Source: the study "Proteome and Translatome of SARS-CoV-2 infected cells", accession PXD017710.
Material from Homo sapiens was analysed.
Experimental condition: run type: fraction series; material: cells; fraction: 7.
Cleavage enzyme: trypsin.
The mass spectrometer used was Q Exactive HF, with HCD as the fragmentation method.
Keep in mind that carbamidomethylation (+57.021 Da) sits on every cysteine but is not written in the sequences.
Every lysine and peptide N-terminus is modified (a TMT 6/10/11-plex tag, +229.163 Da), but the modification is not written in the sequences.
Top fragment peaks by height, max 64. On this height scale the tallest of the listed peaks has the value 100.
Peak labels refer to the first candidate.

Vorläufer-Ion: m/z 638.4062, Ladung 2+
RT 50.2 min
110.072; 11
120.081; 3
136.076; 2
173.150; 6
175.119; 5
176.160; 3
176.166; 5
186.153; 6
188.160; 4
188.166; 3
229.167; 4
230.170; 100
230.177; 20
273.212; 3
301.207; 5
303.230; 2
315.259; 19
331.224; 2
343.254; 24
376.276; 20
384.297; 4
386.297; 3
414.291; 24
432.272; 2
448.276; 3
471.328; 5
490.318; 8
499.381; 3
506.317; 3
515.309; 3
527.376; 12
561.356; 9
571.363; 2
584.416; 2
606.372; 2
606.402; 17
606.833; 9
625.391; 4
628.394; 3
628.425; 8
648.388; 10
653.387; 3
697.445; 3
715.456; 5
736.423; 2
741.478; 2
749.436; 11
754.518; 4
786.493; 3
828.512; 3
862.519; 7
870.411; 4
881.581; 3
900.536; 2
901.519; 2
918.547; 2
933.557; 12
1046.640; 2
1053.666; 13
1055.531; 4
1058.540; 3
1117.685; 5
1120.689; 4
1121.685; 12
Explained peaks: 230.170 cleaved tag, 315.259 a1, 343.254 b1, 376.276 y1, 386.297 a2, 414.291 b2, 490.318 y2, 499.381 a3, 527.376 b3, 561.356 y3, 628.425 b4, 648.388 y4, 697.445 b5-H2O, 715.456 b5, 749.436 y5, 786.493 b6, 862.519 y6, 900.536 b7, 933.557 y7
Likeliest peptide: IALTSANK
Certainty: 99%
Chemical formula: C51[13C]8H104N12[15N]2O16
Calculated mass: 1274.7964 Da
Error: +1.1 ppm
Explained intensity: 57%
Cleavages seen: 7 of 7
Protein's organism: Homo sapiens
Residues the ladder does not order: none